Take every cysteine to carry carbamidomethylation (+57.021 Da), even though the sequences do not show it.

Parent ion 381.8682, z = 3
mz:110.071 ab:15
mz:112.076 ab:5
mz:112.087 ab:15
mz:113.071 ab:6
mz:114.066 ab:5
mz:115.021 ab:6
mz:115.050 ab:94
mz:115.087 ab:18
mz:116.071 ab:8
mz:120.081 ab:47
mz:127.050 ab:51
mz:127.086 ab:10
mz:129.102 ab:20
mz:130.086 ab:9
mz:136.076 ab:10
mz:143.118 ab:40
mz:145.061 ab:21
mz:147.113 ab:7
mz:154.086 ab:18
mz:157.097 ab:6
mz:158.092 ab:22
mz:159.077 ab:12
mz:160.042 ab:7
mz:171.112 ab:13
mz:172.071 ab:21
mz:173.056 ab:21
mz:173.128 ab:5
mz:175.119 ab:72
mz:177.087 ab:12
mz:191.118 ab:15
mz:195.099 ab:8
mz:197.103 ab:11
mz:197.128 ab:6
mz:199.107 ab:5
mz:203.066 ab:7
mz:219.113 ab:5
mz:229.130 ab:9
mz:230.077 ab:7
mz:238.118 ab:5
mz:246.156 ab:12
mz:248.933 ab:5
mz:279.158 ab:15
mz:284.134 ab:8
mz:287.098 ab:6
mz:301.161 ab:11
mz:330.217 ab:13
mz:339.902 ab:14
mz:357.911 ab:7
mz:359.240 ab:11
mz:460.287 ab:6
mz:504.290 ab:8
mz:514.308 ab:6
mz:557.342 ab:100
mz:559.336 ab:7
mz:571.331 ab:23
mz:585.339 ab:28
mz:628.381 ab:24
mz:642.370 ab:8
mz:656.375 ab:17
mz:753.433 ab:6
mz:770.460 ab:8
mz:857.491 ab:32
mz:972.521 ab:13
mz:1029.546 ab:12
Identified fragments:
y5 557.34
b2 115.05
y1 175.12
y8 857.49
y1-NH3 158.09
b3 172.07
imm. R-NH3 112.09
y9 972.52
y2 246.16
y10 1029.55
y3 359.24
internal SGR 301.16
y2-NH3 229.13
y7 770.46
internal GGD 230.08
y4 460.29
y7-NH3 753.43
b4 287.10
Call: GGGDSGRPTLAR
Assignment confidence: 99%
Lower-ranked matches: nothing close
Elemental formula: C45H78N18O17; Calculated mass: 1142.5792 Da; Intensity explained: 43%; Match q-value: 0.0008; Stretches of unproven order: G6-R7

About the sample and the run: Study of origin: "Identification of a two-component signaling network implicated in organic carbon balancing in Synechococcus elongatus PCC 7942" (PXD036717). Derived from Synechococcus elongatus PCC 7942 = FACHB-805. Proteolysis was carried out with trypsin. Instrument: Q Exactive. Note that fragments of known charge are reported as if singly charged.